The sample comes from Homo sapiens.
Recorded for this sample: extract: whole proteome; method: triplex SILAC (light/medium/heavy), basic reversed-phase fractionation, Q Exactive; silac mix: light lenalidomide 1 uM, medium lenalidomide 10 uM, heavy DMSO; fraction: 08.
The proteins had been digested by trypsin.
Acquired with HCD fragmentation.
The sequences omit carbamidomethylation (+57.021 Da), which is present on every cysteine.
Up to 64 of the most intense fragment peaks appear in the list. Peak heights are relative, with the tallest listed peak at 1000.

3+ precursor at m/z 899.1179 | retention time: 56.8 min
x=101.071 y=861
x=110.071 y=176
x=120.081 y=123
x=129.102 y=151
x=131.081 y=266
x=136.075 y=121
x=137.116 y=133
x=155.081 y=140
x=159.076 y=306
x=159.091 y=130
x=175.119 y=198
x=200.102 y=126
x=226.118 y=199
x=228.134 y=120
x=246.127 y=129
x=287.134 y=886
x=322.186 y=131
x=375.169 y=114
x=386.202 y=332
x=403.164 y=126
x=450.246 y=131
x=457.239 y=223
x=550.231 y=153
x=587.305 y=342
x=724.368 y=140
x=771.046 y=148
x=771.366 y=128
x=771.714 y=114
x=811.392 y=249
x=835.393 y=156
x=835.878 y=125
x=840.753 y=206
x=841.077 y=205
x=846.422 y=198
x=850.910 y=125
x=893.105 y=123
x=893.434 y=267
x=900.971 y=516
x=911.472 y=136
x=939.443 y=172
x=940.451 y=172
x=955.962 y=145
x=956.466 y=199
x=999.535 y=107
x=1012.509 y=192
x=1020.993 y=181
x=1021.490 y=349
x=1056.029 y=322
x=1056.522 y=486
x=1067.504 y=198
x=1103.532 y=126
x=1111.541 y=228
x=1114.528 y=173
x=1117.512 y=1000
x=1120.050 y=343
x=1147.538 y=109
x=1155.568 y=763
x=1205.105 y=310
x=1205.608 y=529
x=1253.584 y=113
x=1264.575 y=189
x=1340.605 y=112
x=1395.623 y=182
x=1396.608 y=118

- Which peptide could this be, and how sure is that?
  SAQVAQSLLKEEASWQQSHHQFR
Match probability: 99%

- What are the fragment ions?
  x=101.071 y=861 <imm Q>
x=110.071 y=176 <imm H>
x=120.081 y=123 <imm F>
x=129.102 y=151 <unassigned>
x=131.081 y=266 <a2+>
x=136.075 y=121 <unassigned>
x=137.116 y=133 <unassigned>
x=155.081 y=140 <unassigned>
x=159.076 y=306 <b2+>
x=159.091 y=130 <imm W>
x=175.119 y=198 <y1+>
x=200.102 y=126 <int(AQ)>
x=226.118 y=199 <unassigned>
x=228.134 y=120 <int(QV)>
x=246.127 y=129 <unassigned>
x=287.134 y=886 <b3+>
x=322.186 y=131 <y2+>
x=375.169 y=114 <unassigned>
x=386.202 y=332 <b4+>
x=403.164 y=126 <unassigned>
x=450.246 y=131 <y3+>
x=457.239 y=223 <b5+>
x=550.231 y=153 <unassigned>
x=587.305 y=342 <y4+>
x=724.368 y=140 <y5+>
x=771.046 y=148 <unassigned>
x=771.366 y=128 <unassigned>
x=771.714 y=114 <unassigned>
x=811.392 y=249 <y6+>
x=835.393 y=156 <unassigned>
x=835.878 y=125 <unassigned>
x=840.753 y=206 <unassigned>
x=841.077 y=205 <unassigned>
x=846.422 y=198 <y21+++>
x=850.910 y=125 <unassigned>
x=893.105 y=123 <parent-H2O+++>
x=893.434 y=267 <parent-NH3+++>
x=900.971 y=516 <unassigned>
x=911.472 y=136 <unassigned>
x=939.443 y=172 <y7+>
x=940.451 y=172 <y7+ isotope>
x=955.962 y=145 <y15++>
x=956.466 y=199 <y15++ isotope>
x=999.535 y=107 <unassigned>
x=1012.509 y=192 <y16++>
x=1020.993 y=181 <unassigned>
x=1021.490 y=349 <unassigned>
x=1056.029 y=322 <y17++>
x=1056.522 y=486 <y17++ isotope>
x=1067.504 y=198 <y8+>
x=1103.532 y=126 <unassigned>
x=1111.541 y=228 <y18-NH3++>
x=1114.528 y=173 <b20-H2O++>
x=1117.512 y=1000 <unassigned>
x=1120.050 y=343 <y18++>
x=1147.538 y=109 <unassigned>
x=1155.568 y=763 <y19++>
x=1205.105 y=310 <y20++>
x=1205.608 y=529 <y20++ isotope>
x=1253.584 y=113 <y9+>
x=1264.575 y=189 <unassigned>
x=1340.605 y=112 <y10+>
x=1395.623 y=182 <unassigned>
x=1396.608 y=118 <unassigned>